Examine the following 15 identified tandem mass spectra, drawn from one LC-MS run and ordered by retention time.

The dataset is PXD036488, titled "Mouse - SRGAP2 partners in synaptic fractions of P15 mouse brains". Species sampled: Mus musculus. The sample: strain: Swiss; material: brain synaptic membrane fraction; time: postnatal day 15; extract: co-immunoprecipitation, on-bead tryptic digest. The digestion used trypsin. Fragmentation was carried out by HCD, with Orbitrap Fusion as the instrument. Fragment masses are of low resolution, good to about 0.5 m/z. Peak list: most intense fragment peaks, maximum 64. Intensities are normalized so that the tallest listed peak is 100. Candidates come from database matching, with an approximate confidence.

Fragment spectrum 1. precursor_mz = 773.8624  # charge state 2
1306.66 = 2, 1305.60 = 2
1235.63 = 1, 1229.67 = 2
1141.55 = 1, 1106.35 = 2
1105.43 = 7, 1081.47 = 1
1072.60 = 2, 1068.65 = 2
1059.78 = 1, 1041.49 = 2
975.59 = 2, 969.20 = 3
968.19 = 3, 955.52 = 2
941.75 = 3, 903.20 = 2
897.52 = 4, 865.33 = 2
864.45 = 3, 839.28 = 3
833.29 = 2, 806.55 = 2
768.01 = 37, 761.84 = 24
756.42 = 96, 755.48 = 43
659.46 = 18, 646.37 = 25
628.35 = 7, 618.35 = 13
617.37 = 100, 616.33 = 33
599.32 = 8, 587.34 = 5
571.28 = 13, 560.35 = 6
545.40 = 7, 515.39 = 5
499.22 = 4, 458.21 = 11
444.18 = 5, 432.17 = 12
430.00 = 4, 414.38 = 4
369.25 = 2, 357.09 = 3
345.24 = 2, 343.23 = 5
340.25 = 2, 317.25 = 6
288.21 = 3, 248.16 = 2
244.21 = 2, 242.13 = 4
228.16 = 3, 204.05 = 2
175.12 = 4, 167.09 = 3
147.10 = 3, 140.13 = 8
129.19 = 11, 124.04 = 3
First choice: LQTVHASSDM[Oxidation]EQGK (prob. 0.90)
Molecular formula: C62H103N19O25S | Intensity explained: 9% | From protein: EH domain-binding protein 1 (Ehbp1, Q69ZW3)
Peak assignments: 147.10 = y1; 204.05 = y2; 897.52 = y8; 1105.43 = y10; 1305.60 = y12; 242.13 = b2; 343.23 = b3; 129.19 = y1-H2O; 444.18 = y4-NH3; 806.55 = b8-H2O; 414.38 = a4; 1106.35 = y10 M+1; 1306.66 = y12 M+1

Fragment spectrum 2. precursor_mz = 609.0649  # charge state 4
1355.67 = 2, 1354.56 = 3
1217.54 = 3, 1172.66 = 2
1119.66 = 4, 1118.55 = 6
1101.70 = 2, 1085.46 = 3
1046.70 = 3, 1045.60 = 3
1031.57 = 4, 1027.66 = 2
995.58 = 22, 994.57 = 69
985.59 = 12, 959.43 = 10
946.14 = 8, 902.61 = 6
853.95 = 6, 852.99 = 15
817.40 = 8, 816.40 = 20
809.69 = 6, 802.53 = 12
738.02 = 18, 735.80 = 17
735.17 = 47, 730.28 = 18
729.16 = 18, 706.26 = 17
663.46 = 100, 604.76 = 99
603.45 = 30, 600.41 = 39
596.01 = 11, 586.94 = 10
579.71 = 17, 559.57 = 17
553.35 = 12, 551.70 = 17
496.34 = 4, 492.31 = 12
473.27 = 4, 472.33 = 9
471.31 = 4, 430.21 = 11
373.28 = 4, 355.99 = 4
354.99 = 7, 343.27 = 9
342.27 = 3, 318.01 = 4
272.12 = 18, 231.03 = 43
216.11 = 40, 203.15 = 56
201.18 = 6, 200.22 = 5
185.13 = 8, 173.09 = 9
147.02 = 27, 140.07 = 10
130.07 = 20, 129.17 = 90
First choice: TESKPSVTEKEVSSKEEQSPVK (prob. 0.99)
Molecular formula: C102H173N27O41 | Intensity explained: 69% | From protein: Microtubule-associated protein 1B (Map1b, P14873)
Peak assignments: 147.02 = y1; 343.27 = y3; 430.21 = y4; 216.11 = y4^2; 816.40 = y7; 1031.57 = y9; 1118.55 = y10; 1217.54 = y11; 738.02 = y13^2; 492.31 = y13^3; 802.53 = y14^2; 852.99 = y15^2; 902.61 = y16^2; 946.14 = y17^2; 994.57 = y18^2; 663.46 = y18^3; 706.26 = y19^3; 735.17 = y20^3; 231.03 = b2; 318.01 = b3; 272.12 = b5^2; 959.43 = b9; 809.69 = b15^2; 129.17 = y1-H2O; 985.59 = y18-H2O^2; 1085.46 = b20-H2O^2; 203.15 = a2; 604.76 = p-H2O^4; 817.40 = y7 M+1; 1119.66 = y10 M+1

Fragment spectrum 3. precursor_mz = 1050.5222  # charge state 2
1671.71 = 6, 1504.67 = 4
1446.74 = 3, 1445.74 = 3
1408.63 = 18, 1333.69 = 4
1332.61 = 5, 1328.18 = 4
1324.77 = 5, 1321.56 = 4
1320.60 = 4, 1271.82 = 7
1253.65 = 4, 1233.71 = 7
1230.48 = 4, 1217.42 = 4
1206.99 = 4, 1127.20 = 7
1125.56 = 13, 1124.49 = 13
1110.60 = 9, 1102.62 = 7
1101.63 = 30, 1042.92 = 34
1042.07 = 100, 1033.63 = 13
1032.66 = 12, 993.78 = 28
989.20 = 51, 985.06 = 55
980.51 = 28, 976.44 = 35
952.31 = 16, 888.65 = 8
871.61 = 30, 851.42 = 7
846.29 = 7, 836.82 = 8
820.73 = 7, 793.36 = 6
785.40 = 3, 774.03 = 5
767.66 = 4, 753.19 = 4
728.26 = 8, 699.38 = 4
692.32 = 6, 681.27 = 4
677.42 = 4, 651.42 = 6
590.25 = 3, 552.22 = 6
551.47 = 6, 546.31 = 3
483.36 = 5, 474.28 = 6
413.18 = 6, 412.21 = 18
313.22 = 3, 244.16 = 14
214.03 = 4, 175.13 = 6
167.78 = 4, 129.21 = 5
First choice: QSPFHGNHAAINQSQAPAPK (prob. 0.90)
Molecular formula: C91H138N30O28 | Intensity explained: 16% | From protein: Protein FAM117B (Fam117b, Q3U3E2)
Peak assignments: 244.16 = y2; 412.21 = y4; 483.36 = y5; 1124.49 = y11; 1332.61 = y13; 1446.74 = y14; 313.22 = b3; 976.44 = b9; 129.21 = y1-H2O; 681.27 = y7-NH3; 1671.71 = b16-NH3; 413.18 = y4 M+1; 1333.69 = y13 M+1

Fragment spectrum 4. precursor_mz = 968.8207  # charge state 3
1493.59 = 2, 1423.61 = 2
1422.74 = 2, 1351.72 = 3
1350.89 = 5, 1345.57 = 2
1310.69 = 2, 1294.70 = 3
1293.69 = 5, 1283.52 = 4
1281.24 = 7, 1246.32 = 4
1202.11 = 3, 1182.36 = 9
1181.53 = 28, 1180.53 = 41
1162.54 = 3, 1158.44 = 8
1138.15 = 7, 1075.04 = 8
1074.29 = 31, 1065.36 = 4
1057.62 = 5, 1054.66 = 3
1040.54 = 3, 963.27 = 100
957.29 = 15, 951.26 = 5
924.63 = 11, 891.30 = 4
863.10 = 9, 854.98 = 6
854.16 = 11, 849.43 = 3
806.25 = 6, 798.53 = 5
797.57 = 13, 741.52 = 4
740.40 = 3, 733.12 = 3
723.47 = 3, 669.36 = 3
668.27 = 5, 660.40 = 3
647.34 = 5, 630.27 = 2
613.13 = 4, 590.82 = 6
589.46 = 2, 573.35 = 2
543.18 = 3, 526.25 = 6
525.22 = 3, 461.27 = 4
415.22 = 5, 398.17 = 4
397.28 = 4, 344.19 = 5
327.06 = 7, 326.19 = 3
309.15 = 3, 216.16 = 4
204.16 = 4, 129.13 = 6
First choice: QSQAQSKPTTPEKAELPNGDHAQSGLGK (prob. 0.99)
Molecular formula: C121H198N38O45 | Intensity explained: 75% | From protein: Brefeldin A-inhibited guanine nucleotide-exchange protein 2 (Arfgef2, A2A5R2)
Peak assignments: 204.16 = y2; 461.27 = y5; 589.46 = y6; 660.40 = y7; 1180.53 = y12; 590.82 = y12^2; 1293.69 = y13; 647.34 = y13^2; 1422.74 = y14; 924.63 = y18^2; 1074.29 = y21^2; 1138.15 = y22^2; 1281.24 = y25^2; 216.16 = b2; 344.19 = b3; 415.22 = b4; 543.18 = b5; 630.27 = b6; 1057.62 = b10; 1283.52 = b12; 863.10 = b16^2; 1054.66 = b20^2; 129.13 = y1-H2O; 1162.54 = y12-H2O; 326.19 = b3-H2O; 327.06 = b3-NH3; 397.28 = b4-H2O; 398.17 = b4-NH3; 525.22 = b5-H2O; 526.25 = b5-NH3; 740.40 = b7-H2O; 1040.54 = b10-NH3; 854.16 = b16-H2O^2; 797.57 = y8 or b15-H2O^2; 963.27 = p-H2O^3; 1181.53 = y12 M+1; 1423.61 = y14 M+1

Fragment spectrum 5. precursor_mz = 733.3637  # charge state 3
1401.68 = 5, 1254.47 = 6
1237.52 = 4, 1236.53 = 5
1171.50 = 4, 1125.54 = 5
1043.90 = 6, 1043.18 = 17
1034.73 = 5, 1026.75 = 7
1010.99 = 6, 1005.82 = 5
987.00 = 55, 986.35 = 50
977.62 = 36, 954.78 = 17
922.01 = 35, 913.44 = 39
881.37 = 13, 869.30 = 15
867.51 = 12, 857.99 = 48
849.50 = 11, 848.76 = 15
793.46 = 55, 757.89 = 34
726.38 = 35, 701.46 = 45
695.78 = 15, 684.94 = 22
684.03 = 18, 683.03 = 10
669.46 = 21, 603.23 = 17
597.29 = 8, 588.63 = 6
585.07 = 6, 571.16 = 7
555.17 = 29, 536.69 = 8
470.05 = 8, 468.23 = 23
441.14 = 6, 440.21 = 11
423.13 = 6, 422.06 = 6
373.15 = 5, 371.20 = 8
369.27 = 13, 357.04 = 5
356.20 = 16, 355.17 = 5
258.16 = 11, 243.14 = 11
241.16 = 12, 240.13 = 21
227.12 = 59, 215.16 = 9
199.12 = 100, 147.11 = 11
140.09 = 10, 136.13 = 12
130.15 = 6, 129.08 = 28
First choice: LLEQEALM[Oxidation]EQQDAKSPSHK (prob. 0.99)
Molecular formula: C92H152N26O34S | Intensity explained: 61% | From protein: Formin-like protein 2 (Fmnl2, A2APV2)
Peak assignments: 147.11 = y1; 371.20 = y3; 468.23 = y4; 555.17 = y5; 683.03 = y6; 869.30 = y8; 1125.54 = y10; 1254.47 = y11; 1401.68 = y12; 701.46 = y12^2; 757.89 = y13^2; 793.46 = y14^2; 857.99 = y15^2; 922.01 = y16^2; 986.35 = y17^2; 1043.18 = y18^2; 695.78 = y18^3; 227.12 = b2; 356.20 = b3; 1026.75 = b18^2; 684.94 = b18^3; 129.08 = y1-H2O; 1236.53 = y11-H2O; 848.76 = y15-H2O^2; 977.62 = y17-H2O^2; 199.12 = a2; 357.04 = b3 M+1

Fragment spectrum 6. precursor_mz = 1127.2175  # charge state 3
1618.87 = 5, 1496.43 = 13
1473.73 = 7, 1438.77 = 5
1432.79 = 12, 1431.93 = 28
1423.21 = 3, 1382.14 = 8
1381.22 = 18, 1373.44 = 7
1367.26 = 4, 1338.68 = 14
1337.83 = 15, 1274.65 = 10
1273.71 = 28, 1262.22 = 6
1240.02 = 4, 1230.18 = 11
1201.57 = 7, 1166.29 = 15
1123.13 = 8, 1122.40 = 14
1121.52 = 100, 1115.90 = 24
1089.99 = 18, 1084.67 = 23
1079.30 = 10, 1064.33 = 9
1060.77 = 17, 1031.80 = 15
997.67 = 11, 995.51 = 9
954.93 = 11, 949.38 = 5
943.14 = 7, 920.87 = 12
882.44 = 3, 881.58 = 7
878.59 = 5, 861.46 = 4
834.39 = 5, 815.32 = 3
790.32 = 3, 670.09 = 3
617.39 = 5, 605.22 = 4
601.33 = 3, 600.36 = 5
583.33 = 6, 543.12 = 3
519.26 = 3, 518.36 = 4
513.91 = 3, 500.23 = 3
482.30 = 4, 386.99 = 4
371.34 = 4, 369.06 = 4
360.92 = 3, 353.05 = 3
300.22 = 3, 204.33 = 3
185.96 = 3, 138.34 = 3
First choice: LSSTETSQSQSSHEEFRQEVTGSSAVSPIRK (prob. 0.90)
Molecular formula: C139H227N43O55 | Intensity explained: 61% | From protein: Connector enhancer of kinase suppressor of ras 2 (Cnksr2, Q80YA9)
Peak assignments: 600.36 = y5; 1201.57 = y12; 881.58 = y16^2; 1079.30 = y19^2; 1166.29 = y21^2; 1230.18 = y22^2; 1273.71 = y23^2; 1337.83 = y24^2; 1381.22 = y25^2; 1431.93 = y26^2; 954.93 = y26^3; 1496.43 = y27^2; 1031.80 = y28^3; 1060.77 = y29^3; 518.36 = b5; 834.39 = b8; 1618.87 = b15; 1089.99 = b19^2; 1262.22 = b23^2; 583.33 = y5-NH3; 1084.67 = y11-H2O; 500.23 = b5-H2O; 1473.73 = b28-H2O^2; 1121.52 = p-H2O^3

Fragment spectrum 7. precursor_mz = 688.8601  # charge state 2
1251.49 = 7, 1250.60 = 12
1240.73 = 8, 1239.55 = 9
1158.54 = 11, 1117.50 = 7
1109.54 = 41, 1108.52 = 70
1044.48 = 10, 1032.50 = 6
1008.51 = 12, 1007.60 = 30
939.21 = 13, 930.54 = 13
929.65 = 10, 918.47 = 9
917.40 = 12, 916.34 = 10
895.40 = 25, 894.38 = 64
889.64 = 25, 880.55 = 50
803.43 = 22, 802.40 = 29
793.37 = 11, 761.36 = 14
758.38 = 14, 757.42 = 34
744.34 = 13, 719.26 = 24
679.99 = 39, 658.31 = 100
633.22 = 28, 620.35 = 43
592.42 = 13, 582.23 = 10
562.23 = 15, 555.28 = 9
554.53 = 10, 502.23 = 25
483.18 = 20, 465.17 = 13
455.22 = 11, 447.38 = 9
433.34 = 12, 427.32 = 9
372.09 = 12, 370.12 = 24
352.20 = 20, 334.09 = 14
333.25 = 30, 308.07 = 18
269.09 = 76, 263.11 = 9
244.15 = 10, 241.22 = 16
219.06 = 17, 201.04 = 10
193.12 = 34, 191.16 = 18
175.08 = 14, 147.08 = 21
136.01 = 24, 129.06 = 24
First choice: HMTIHVPLDASR (prob. 0.99)
Molecular formula: C59H97N19O17S | Intensity explained: 57% | From protein: Phospholipid phosphatase-related protein type 3 (Plppr3, Q7TPB0)
Peak assignments: 175.08 = y1; 333.25 = y3; 658.31 = y6; 757.42 = y7; 894.38 = y8; 1007.60 = y9; 1108.52 = y10; 1239.55 = y11; 269.09 = b2; 370.12 = b3; 483.18 = b4; 620.35 = b5; 719.26 = b6; 929.65 = b8; 1044.48 = b9; 244.15 = y2-H2O; 352.20 = b3-H2O; 465.17 = b4-H2O; 241.22 = a2; 455.22 = a4; 592.42 = a5; 679.99 = p-H2O^2; 758.38 = y7 M+1; 895.40 = y8 M+1; 1008.51 = y9 M+1; 1109.54 = y10 M+1; 1240.73 = y11 M+1

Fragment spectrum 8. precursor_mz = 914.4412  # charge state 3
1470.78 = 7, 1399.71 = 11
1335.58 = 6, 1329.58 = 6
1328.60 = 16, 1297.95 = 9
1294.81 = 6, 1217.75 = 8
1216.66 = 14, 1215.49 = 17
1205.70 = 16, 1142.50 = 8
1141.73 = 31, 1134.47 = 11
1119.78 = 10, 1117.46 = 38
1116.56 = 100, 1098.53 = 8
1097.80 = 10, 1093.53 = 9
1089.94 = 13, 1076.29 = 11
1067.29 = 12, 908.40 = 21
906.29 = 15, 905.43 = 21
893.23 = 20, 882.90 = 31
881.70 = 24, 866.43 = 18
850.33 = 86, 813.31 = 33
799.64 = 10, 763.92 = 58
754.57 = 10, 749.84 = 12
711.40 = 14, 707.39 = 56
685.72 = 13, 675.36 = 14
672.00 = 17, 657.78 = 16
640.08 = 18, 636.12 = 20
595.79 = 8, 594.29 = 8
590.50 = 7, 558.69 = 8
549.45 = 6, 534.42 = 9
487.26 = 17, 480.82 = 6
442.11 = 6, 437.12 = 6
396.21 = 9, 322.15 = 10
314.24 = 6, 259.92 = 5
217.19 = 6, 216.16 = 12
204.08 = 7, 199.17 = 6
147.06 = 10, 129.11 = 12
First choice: M[Oxidation]PSKPGEDFEHAALVPDTSKTPQDK (prob. 0.90)
Molecular formula: C118H185N31O42S | Intensity explained: 51% | From protein: Microtubule-associated protein 2 (Map2, P20357)
Peak assignments: 147.06 = y1; 487.26 = y4; 1116.56 = y10; 1215.49 = y11; 1328.60 = y12; 1399.71 = y13; 1470.78 = y14; 1141.73 = y21^2; 1205.70 = y22^2; 1134.47 = b10; 636.12 = b11^2; 672.00 = b12^2; 707.39 = b13^2; 763.92 = b14^2; 813.31 = b15^2; 129.11 = y1-H2O; 1098.53 = y10-H2O; 314.24 = b3-H2O; 442.11 = b4-H2O; 558.69 = y10^2 or b10-H2O^2; 1297.95 = y24^2 or b24^2; 908.40 = p-H2O^3; 1117.46 = y10 M+1; 1216.66 = y11 M+1; 1329.58 = y12 M+1

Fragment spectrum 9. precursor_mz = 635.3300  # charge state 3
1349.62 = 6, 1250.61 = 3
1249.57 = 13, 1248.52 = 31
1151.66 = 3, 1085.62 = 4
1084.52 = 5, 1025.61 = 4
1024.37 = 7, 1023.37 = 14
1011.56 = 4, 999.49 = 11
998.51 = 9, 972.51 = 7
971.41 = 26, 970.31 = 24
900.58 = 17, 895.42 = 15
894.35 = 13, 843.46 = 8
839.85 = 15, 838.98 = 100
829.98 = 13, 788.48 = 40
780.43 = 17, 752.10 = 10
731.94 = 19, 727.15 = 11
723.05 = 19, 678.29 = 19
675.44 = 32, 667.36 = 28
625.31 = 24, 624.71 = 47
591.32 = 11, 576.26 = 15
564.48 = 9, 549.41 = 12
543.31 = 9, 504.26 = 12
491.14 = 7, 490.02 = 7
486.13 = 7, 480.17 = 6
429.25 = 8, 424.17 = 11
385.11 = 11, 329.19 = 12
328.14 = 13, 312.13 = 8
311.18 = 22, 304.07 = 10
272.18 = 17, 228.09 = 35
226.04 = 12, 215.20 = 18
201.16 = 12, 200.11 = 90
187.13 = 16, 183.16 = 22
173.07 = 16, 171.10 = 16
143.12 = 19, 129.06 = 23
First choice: NLTLLTPKETDSSSNQR (prob. 0.99)
Molecular formula: C78H134N24O31 | Intensity explained: 54% | From protein: Storkhead-box protein 2 (Stox2, Q499E5)
Peak assignments: 504.26 = y4; 591.32 = y5; 678.29 = y6; 894.35 = y8; 1023.37 = y9; 1151.66 = y10; 576.26 = y10^2; 1248.52 = y11; 624.71 = y11^2; 1349.62 = y12; 675.44 = y12^2; 731.94 = y13^2; 788.48 = y14^2; 838.98 = y15^2; 895.42 = y16^2; 228.09 = b2; 486.13 = y4-H2O; 723.05 = y13-H2O^2; 829.98 = y15-H2O^2; 311.18 = b3-H2O; 424.17 = b4-H2O; 200.11 = a2; 1024.37 = y9 M+1; 1249.57 = y11 M+1

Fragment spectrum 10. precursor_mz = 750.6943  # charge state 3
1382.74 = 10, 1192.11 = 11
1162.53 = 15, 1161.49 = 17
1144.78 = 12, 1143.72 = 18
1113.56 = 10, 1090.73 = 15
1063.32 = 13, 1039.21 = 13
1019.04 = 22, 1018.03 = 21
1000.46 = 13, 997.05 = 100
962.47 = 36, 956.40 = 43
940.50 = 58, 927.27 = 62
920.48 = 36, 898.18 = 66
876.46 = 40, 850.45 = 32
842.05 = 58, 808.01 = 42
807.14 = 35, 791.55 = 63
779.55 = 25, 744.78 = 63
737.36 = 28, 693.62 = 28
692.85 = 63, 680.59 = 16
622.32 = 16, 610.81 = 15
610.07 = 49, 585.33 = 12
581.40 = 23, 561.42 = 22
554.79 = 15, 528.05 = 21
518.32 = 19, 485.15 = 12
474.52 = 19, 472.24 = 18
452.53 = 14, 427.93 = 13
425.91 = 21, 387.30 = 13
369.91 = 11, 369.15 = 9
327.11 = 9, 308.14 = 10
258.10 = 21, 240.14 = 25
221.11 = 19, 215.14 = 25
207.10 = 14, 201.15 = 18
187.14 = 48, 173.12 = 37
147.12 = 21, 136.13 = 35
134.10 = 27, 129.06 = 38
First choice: EQLDSGRIGADEEIDDFKGR (prob. 0.90)
Molecular formula: C93H148N28O37 | Intensity explained: 30% | From protein: Peptidyl-prolyl cis-trans isomerase-like 4 (Ppil4, Q9CXG3)
Peak assignments: 622.32 = y5; 737.36 = y6; 369.15 = y6^2; 850.45 = y7; 425.91 = y7^2; 554.79 = y9^2; 940.50 = y17^2; 997.05 = y18^2; 258.10 = b2; 956.40 = b9; 692.85 = b19^3; 215.14 = y2-NH3; 240.14 = b2-H2O; 744.78 = p-H2O^3

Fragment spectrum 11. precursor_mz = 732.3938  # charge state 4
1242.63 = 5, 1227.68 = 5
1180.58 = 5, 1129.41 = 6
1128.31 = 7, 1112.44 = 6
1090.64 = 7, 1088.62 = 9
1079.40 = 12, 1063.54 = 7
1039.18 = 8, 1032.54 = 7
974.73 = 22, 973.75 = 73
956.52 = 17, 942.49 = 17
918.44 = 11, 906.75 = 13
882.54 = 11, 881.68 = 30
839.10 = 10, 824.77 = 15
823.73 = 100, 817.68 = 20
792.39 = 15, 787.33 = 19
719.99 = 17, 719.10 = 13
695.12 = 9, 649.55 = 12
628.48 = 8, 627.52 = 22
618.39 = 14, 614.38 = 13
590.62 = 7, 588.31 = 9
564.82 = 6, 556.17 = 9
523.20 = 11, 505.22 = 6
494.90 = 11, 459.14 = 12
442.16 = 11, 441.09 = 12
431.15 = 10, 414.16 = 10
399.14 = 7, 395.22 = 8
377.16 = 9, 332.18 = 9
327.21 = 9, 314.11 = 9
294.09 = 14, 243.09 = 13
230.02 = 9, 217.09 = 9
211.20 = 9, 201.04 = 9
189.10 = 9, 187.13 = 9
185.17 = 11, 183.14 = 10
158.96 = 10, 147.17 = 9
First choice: SENGAPPVTQPSPLNPLHGQIPHILGQK (prob. 0.90)
Molecular formula: C130H208N38O39 | Intensity explained: 41% | From protein: Isoform 4 of SH2B adapter protein 1 (Sh2b1, Q91ZM2-4)
Peak assignments: 147.17 = y1; 332.18 = y3; 792.39 = y7; 1090.64 = y10; 1227.68 = y11; 614.38 = y11^2; 881.68 = y16^2; 588.31 = y16^3; 973.75 = y18^2; 649.55 = y18^3; 823.73 = y23^3; 217.09 = b2; 459.14 = b5; 556.17 = b6; 441.09 = b5-H2O; 189.10 = a2; 431.15 = a5; 314.11 = b3-NH3 or y3-H2O

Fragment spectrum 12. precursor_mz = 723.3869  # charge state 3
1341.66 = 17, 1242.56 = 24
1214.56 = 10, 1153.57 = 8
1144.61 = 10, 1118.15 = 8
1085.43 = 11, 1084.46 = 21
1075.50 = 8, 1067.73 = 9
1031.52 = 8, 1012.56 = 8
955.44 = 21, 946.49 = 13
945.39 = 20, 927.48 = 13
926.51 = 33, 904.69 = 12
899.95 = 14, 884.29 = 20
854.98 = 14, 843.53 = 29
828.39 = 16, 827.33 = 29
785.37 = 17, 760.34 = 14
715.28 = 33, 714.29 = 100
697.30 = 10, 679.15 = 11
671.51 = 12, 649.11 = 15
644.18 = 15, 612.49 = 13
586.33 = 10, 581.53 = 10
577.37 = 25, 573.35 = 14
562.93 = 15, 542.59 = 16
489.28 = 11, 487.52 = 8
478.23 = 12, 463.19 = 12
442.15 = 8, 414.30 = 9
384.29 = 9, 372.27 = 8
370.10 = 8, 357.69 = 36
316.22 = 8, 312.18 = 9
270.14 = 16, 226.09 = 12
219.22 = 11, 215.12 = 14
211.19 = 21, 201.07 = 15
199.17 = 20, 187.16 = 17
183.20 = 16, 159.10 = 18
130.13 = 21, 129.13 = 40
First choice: DIGRLTEVAESAVIPQWQR (prob. 0.99)
Molecular formula: C95H154N28O30 | Intensity explained: 49% | From protein: Alanine--tRNA ligase, mitochondrial (Aars2, Q14CH7)
Peak assignments: 489.28 = y3; 714.29 = y5; 357.69 = y5^2; 827.33 = y6; 414.30 = y6^2; 926.51 = y7; 442.15 = b4; 785.37 = b7; 884.29 = b8; 955.44 = b9; 478.23 = b9^2; 586.33 = b11^2; 1242.56 = b12; 1341.66 = b13; 671.51 = b13^2; 697.30 = y5-NH3; 577.37 = b11-H2O^2; 201.07 = a2; 542.59 = y9^2 or b10^2; 1084.46 = b10 or y9; 159.10 = W immonium; 715.28 = y5 M+1; 828.39 = y6 M+1; 927.48 = y7 M+1

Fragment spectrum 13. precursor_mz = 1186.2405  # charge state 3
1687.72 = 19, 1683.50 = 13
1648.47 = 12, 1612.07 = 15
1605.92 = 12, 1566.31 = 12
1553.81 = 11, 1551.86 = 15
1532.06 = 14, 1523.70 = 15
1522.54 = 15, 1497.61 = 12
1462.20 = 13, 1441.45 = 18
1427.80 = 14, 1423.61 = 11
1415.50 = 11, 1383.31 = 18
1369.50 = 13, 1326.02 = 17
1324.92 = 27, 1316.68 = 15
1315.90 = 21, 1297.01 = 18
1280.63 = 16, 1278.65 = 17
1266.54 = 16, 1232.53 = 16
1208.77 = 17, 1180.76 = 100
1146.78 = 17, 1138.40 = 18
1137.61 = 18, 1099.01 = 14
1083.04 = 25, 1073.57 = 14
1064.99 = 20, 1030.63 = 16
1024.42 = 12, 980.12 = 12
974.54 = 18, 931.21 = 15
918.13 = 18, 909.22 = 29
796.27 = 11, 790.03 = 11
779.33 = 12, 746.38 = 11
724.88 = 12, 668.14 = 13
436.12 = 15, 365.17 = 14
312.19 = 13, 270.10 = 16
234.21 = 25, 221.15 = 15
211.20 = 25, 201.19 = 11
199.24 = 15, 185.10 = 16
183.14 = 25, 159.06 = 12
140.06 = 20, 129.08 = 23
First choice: NAALERVEELEENISHLSEKLQDTENEAMSK (prob. 0.90)
Molecular formula: C147H242N42O58S | Intensity explained: 30% | From protein: Formin-like protein 2 (Fmnl2, A2APV2)
Peak assignments: 234.21 = y2; 365.17 = y3; 183.14 = y3^2; 436.12 = y4; 909.22 = y8; 1024.42 = y9; 1522.54 = y13; 1030.63 = y18^2; 1497.61 = b13; 918.13 = b16^2; 974.54 = b17^2; 1146.78 = b20^2; 1324.92 = b23^2; 1064.99 = b28^3; 1073.57 = b19-H2O^2; 129.08 = b3^2 or y1-H2O; 1137.61 = b20-H2O^2 or b30^3; 1523.70 = y13 M+1

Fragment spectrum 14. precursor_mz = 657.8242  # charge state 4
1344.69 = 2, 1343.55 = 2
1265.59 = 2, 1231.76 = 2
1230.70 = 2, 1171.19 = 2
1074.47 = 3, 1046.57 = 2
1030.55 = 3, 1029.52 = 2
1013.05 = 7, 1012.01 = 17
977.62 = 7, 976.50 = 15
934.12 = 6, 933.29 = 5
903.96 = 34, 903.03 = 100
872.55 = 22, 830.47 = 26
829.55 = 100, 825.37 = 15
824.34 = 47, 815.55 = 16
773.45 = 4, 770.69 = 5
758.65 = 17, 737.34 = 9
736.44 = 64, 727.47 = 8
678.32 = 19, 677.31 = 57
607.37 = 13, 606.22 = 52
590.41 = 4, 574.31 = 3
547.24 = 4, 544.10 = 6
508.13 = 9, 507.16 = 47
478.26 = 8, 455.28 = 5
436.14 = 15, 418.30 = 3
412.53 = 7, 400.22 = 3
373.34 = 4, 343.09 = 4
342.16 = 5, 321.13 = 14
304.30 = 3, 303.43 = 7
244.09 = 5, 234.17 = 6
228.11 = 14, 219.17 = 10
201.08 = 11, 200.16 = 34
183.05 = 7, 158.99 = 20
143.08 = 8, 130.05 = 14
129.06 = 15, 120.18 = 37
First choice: KPNDLEAFRIDGDWFFAVADSSK (prob. 0.99)
Molecular formula: C120H174N30O37 | Intensity explained: 67% | From protein: Leucine-rich repeat LGI family member 3 (Lgi3, Q8K406)
Peak assignments: 234.17 = y2; 321.13 = y3; 436.14 = y4; 507.16 = y5; 606.22 = y6; 677.31 = y7; 824.34 = y8; 455.28 = b4; 228.11 = b4^2; 736.44 = b13^2; 829.55 = b14^2; 903.03 = b15^2; 976.50 = b16^2; 1012.01 = b17^2; 129.06 = y1-H2O; 727.47 = b13-H2O^2; 120.18 = F immonium; 158.99 = W immonium; 508.13 = y5 M+1; 607.37 = y6 M+1; 678.32 = y7 M+1; 825.37 = y8 M+1

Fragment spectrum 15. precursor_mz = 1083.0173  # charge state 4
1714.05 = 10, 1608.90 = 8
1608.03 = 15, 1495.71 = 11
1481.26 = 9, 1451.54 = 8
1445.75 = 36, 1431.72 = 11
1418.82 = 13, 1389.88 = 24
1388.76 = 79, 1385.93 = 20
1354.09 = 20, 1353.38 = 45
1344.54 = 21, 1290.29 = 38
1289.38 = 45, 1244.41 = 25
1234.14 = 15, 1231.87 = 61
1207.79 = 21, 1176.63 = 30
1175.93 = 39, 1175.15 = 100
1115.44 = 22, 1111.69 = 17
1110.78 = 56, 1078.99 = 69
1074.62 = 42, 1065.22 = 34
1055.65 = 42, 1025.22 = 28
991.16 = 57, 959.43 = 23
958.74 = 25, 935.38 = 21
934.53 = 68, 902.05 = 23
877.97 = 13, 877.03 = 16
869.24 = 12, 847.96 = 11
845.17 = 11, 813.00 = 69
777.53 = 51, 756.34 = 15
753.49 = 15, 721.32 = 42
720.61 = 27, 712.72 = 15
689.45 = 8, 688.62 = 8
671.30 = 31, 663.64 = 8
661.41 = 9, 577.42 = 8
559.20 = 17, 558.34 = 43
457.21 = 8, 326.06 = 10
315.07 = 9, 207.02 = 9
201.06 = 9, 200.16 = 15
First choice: SFNNHRPM[Oxidation]DPEVIAQDIEATMNSALNELQELERQSSAK (prob. 0.90)
Molecular formula: C180H290N54O66S2 | Intensity explained: 50% | From protein: SLIT-ROBO Rho GTPase-activating protein 2 (Srgap2, Q91Z67)
Peak assignments: 902.05 = y16^2; 1175.15 = y21^2; 1231.87 = y22^2; 1289.38 = y23^2; 1353.38 = y24^2; 1388.76 = y25^2; 1608.03 = y29^2; 756.34 = b6; 1115.44 = b9; 558.34 = b9^2; 671.30 = b11^2; 777.53 = b13^2; 813.00 = b14^2; 877.03 = b15^2; 934.53 = b16^2; 991.16 = b17^2; 1055.65 = b18^2; 200.16 = y2-H2O; 207.02 = a2; 1110.78 = y20^2 or y30^3